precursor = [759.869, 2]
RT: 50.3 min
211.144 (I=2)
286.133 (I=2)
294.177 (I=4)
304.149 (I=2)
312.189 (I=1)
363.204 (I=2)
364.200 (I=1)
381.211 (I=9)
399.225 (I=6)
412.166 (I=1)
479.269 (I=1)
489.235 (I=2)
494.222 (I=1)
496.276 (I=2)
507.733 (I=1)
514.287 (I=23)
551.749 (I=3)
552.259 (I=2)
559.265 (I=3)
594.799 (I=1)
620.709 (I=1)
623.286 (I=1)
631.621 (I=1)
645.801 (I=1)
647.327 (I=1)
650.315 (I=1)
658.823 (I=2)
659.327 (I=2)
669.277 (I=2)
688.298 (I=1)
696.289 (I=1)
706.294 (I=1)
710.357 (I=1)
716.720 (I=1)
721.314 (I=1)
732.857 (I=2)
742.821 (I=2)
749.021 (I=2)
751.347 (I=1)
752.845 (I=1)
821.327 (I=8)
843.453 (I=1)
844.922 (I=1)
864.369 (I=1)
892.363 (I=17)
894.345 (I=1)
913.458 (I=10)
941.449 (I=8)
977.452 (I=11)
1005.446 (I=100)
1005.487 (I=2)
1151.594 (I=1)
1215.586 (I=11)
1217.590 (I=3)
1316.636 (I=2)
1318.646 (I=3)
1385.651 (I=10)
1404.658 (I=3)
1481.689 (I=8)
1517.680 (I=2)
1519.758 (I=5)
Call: RIC(cam)EM(ox)DAIPITSP
Confidence: near certain, 99%
Modified residues: carbamidomethylation on C3 and oxidation on M5 | Calculated monoisotopic mass: 1517.7218 Da | Explained intensity: 72% | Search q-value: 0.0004 | Stretches of unproven order: R1-E4, S12-P13
Peaks accounted for:
304.149  y3
514.287  y5
559.265  b4
706.294  b5
821.327  b6
892.363  b7
1005.446  b8
551.749  b9++
1215.586  b10
1316.636  b11
658.823  b11++
399.225  y4-H2O
496.276  y5-H2O
688.298  b5-H2O
941.449  b8-CH4SO
494.222  b8-H2O++
1151.594  b10-CH4SO
1385.651  b12-H2O
864.369  a7
977.452  a8
751.347  p-NH3++
211.144  int. IP
312.189  int. PIT
659.327  b11++ isotope

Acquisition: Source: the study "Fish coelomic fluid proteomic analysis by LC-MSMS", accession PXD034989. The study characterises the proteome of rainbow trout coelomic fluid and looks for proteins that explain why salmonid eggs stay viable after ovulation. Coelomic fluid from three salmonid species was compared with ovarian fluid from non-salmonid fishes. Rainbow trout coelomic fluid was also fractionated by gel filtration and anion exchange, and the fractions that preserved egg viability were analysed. Proteins were digested with trypsin. Recorded on timsTOF Pro.